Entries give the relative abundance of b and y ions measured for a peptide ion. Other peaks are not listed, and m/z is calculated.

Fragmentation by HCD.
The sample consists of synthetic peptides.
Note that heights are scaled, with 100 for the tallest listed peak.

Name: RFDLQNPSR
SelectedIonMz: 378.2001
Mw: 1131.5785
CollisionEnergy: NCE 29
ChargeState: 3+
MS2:
175.119|20 "y1",
180.106|19 "y3++",
237.127|1 "y4++",
262.151|13 "y2",
304.177|6 "b2",
359.204|69 "y3",
419.204|100 "b3",
436.225|1 "b7++",
473.247|47 "y4",
532.288|45 "b4",
601.305|4 "y5",
660.346|25 "b5",
774.389|4 "b6"

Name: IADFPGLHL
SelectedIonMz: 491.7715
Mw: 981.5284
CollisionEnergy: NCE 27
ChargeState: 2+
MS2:
132.102|11 "y1",
185.128|43 "b2",
268.663|4 "y5++",
269.161|41 "y2",
300.155|39 "b3",
342.197|3 "y6++",
382.245|4 "y3",
439.266|5 "y4",
447.224|4 "b4",
536.319|100 "y5",
683.388|37 "y6",
798.414|88 "y7",
851.441|7 "b8",
869.452|80 "y8"

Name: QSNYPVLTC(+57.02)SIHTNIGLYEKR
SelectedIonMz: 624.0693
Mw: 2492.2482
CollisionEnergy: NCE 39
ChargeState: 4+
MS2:
175.119|100 "y1",
199.111|12 "y4+++",
216.098|36 "b2",
298.164|8 "y4++",
303.214|67 "y2",
330.141|24 "b3",
432.257|19 "y3",
493.204|34 "b4",
547.304|5 "y9++",
590.257|10 "b5",
595.320|38 "y4",
615.833|31 "y10++",
635.340|9 "y16+++",
689.325|9 "b6",
708.404|21 "y5",
715.891|12 "y12++",
765.425|73 "y6",
795.906|20 "y13++",
808.380|5 "b14++",
846.430|31 "y14++",
878.509|22 "y7",
902.972|25 "y15++",
903.457|22 "b8",
952.507|8 "y16++",
992.552|41 "y8",
1093.600|70 "y9",
1230.659|54 "y10",
1430.775|10 "y12"

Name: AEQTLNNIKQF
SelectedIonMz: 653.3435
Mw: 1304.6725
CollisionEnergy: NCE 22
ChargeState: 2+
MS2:
166.086|100 "y1",
201.087|4 "b2",
294.145|8 "y2",
329.146|4 "b3",
422.240|14 "y3",
430.193|7 "b4",
506.775|1 "b9++",
535.324|1 "y4",
543.277|2 "b5",
553.304|6 "y9++",
649.367|3 "y5",
657.320|1 "b6",
763.410|6 "y6",
771.363|1 "b7",
876.494|3 "y7",
884.447|7 "b8",
977.541|5 "y8",
1105.600|2 "y9"

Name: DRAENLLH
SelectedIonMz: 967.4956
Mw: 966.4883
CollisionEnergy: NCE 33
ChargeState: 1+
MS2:
156.077|100 "y1",
269.161|11 "y2",
472.215|8 "b4",
586.258|5 "b5",
696.367|5 "y6",
699.342|11 "b6",
812.426|14 "b7",
852.469|24 "y7"

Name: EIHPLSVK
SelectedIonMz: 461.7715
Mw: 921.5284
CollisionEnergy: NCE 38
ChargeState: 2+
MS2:
147.113|89 "y1",
246.181|17 "y2",
333.213|38 "y3",
340.708|31 "y6++",
380.193|48 "b3",
446.297|16 "y4",
543.350|100 "y5",
677.362|11 "b6",
680.409|9 "y6"